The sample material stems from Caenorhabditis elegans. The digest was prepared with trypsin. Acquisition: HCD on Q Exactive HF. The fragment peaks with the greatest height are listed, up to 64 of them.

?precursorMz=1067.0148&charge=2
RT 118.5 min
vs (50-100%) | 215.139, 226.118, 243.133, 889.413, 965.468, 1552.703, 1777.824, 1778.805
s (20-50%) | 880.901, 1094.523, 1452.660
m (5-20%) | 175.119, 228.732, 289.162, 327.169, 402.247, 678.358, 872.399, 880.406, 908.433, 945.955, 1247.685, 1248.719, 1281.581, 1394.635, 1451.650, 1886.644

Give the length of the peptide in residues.
18 residues in total.

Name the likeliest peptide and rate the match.
EILPQTGNWEGTEEFLNR
Estimated confidence: 99%

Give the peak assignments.
175.119 -> y1 +R, 289.162 -> y2 +N, 402.247 -> y3 +L, 678.358 -> y5 +EF, 965.468 -> y8 +GTE, 1094.523 -> y9 +E, 1394.635 -> y11 +NW, 1451.650 -> y12 +G, 1552.703 -> y13 +T, 1777.824 -> y15 +PQ, 889.413 -> y15 2+, 945.955 -> y16 2+ +L, 243.133 -> b2 +EI, 880.406 -> y15-H2O 2+, 880.901 -> y15-NH3 2+, 215.139 -> a2, 226.118 -> PQ internal, 327.169 -> PQT internal

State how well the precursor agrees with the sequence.
Expected m/z 1067.0160; deviation -1.1 ppm.

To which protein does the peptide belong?
Glutamate decarboxylase 1 (unc-25, G5EDB7), residues 20 to 37.

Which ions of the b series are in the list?
b2.

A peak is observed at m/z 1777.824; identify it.
Peak m/z 1777.824 -> y15: the last 15 residues (PQTGNWEGTEEFLNR), charge 1+.